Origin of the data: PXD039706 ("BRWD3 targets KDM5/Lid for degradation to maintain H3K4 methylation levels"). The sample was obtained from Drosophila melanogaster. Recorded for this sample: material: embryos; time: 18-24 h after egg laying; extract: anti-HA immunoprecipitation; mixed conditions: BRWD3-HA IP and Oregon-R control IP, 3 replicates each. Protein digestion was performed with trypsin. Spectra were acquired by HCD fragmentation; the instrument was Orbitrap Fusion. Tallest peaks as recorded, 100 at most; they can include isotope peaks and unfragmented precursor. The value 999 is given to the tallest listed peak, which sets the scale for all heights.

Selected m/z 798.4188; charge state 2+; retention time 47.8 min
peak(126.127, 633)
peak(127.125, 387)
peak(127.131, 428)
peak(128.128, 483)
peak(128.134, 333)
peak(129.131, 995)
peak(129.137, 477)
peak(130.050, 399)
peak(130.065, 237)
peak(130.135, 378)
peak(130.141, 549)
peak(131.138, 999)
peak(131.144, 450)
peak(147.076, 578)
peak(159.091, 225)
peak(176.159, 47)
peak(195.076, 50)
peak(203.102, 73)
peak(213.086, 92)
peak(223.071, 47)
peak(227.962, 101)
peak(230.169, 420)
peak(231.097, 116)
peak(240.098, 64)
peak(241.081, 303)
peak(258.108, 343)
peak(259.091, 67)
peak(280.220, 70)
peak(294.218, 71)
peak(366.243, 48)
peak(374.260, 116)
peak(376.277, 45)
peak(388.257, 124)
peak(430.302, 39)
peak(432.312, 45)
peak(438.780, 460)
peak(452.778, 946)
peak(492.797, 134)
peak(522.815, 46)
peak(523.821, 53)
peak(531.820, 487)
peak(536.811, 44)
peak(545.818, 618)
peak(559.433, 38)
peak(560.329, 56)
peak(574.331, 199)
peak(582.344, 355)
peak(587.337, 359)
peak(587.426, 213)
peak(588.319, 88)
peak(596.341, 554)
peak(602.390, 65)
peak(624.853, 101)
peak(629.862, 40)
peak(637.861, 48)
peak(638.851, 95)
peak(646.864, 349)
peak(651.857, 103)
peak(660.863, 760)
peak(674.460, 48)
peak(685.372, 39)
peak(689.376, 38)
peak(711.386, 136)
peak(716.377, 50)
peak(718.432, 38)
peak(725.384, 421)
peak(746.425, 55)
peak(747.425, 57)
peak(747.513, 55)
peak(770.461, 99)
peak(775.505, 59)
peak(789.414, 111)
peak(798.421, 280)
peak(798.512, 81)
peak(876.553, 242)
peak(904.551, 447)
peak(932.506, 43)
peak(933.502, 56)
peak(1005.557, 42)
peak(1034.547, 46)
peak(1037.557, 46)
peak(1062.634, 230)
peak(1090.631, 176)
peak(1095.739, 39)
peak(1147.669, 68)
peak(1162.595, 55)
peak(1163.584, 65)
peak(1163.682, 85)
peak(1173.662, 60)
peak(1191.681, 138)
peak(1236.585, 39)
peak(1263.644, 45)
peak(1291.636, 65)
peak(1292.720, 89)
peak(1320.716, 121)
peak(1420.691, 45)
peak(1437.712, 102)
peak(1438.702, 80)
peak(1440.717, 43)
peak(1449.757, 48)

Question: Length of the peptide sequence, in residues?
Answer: It has 9 residues.

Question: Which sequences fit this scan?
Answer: (+229.16)-K(+229.16)STEWTEEQ
Confidence: 0.99

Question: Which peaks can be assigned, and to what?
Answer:
147.08,y1+
587.43,b1+
674.46,b2+
775.51,b3+
904.55,b4+
452.78,b4++
1090.63,b5+
545.82,b5++
1191.68,b6+
596.34,b6++
1320.72,b7+
660.86,b7++
1449.76,b8+
725.38,b8++
258.11,y2-H2O+
259.09,y2-NH3+
536.81,b5-H2O++
1173.66,b6-H2O+
587.34,b6-H2O++
651.86,b7-H2O++
716.38,b8-H2O++
559.43,a1+
747.51,a3+
876.55,a4+
1062.63,a5+
1163.68,a6+
1292.72,a7+
789.41,prec-H2O++
798.42,prec++
203.10,internal TE-CO
213.09,internal TE-H2O
231.10,internal TE
159.09,imm. W
230.17,cleaved tag
126.13,reporter ion
127.13,reporter ion
127.13,reporter ion
128.13,reporter ion
128.13,reporter ion
129.13,reporter ion
129.14,reporter ion
130.14,reporter ion
130.14,reporter ion
131.14,reporter ion
131.14,reporter ion

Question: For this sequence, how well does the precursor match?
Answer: m/z (calc) = 798.4195; error = -0.9 ppm.

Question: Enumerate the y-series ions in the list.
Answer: y1.